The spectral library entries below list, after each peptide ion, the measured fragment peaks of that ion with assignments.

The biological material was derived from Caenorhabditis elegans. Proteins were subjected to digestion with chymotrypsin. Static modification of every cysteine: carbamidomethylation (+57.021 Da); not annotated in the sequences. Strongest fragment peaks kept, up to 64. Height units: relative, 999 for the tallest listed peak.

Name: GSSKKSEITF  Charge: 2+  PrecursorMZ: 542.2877
110.071 | 63; 117.067 | 138 a2; 120.080 | 407 immonium F; 129.102 | 666; 136.076 | 80;
145.061 | 220 b2; 156.077 | 59; 166.086 | 858 y1; 182.081 | 57; 183.113 | 65;
187.144 | 75 internal IT-CO; 197.128 | 72 internal IT-H2O; 201.123 | 80; 207.113 | 73; 214.082 | 95 b3-H2O;
215.139 | 154 internal IT; 217.082 | 113 internal SE; 221.128 | 165; 226.155 | 70; 229.118 | 58;
244.166 | 74; 249.123 | 196 y2-H2O; 267.117 | 208; 267.134 | 999 y2; 340.133 | 199;
342.178 | 77 b4-H2O; 366.717 | 76; 403.207 | 78; 443.232 | 133; 458.261 | 75 internal KSEI;
470.271 | 98 b5-H2O; 488.284 | 186 b5; 557.306 | 71 b6-H2O; 559.308 | 55; 575.316 | 75 b6;
586.356 | 103; 655.357 | 73; 673.389 | 154; 676.364 | 95 a7; 686.347 | 158 b7-H2O;
687.406 | 71; 704.358 | 366 b7; 724.387 | 101 y6; 726.387 | 67; 753.424 | 65;
756.425 | 97; 769.386 | 66; 771.438 | 287; 774.436 | 137; 781.422 | 99;
787.396 | 209; 789.448 | 823 a8; 799.432 | 136 b8-H2O; 805.405 | 187; 817.443 | 334 b8;
842.500 | 63; 845.473 | 89; 852.483 | 59 y7; 872.485 | 110; 882.468 | 95;
890.495 | 392 a9; 900.480 | 182 b9-H2O; 918.489 | 149 b9; 1065.561 | 74
Estimated probability: 0.99